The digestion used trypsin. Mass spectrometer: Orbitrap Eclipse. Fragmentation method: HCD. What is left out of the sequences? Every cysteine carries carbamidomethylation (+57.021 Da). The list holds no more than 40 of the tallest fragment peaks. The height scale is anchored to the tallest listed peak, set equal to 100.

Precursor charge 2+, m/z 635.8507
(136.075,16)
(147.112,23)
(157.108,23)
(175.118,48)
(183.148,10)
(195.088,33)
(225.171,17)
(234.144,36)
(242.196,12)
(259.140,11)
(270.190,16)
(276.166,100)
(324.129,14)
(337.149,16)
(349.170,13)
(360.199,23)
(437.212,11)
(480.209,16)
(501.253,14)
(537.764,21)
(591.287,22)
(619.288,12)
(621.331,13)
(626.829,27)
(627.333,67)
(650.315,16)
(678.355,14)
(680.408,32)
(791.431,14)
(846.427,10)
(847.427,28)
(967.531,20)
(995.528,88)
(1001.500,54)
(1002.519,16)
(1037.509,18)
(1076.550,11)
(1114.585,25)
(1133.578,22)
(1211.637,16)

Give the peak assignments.
  175.118 y1 +R
  276.166 y2 +T
  591.287 y4 +WE
  1001.500 y8
  501.253 y8^2
  1114.585 y9 +I
  270.190 b2 +RI
  680.408 b6
  995.528 b8 +WE
  157.108 y1-H2O
  259.140 y2-NH3
  242.196 a2
  967.531 a8
  627.333 prec-NH3^2

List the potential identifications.
RIPLAEWETR (prob. 90%)
Another precursor seems to contribute: HGLEAIGIMDSK [z=2] - y1 147.112, b2 195.088, y2 234.144, y3 349.170, b4 437.212, y4 480.209, b6 621.331, y6 650.315, b7 678.355, b10 1037.509, y11 1133.578